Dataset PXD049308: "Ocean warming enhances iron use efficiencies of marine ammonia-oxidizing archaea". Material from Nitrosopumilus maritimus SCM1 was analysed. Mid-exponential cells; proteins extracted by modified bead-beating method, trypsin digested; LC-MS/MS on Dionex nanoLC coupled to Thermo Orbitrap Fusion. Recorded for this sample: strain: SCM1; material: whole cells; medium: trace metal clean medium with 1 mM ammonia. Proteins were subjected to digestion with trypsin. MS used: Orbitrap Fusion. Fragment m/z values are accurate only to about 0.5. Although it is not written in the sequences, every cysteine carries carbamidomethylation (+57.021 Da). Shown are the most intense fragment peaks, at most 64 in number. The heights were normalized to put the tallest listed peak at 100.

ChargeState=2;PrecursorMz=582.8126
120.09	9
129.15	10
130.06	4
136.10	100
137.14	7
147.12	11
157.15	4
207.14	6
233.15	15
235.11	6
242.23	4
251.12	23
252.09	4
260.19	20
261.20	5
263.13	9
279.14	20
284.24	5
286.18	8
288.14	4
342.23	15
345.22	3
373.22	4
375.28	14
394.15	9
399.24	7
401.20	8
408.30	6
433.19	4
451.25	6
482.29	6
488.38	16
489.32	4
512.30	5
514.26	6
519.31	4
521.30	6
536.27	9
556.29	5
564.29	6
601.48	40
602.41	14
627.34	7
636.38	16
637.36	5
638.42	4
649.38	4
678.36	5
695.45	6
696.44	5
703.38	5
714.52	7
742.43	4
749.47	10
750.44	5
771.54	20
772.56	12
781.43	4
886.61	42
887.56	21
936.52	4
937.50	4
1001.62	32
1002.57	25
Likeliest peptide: YDDGILLDLK
Assignment confidence: 99%
PTMs: none
Molecular formula: C53H85N11O18
Calculated mass: 1163.6074 Da
Explained intensity: 52%
Cleavages seen: 9 of 9
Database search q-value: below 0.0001
Protein's organism: Nitrosopumilus maritimus
Measured neutral mass: 1163.611 Da
Peak labels: 129.15 y1-H2O, 147.12 y1, 242.23 y2-H2O, 251.12 a2, 260.19 y2, 279.14 b2, 375.28 y3, 394.15 b3, 433.19 b4-H2O, 451.25 b4, 488.38 y4, 489.32 y4 13C, 536.27 a5, 564.29 b5, 601.48 y5, 602.41 y5 13C, 649.38 a6, 714.52 y6, 771.54 y7, 772.56 y7 13C, 886.61 y8, 887.56 y8 13C, 1001.62 y9, 1002.57 y9 13C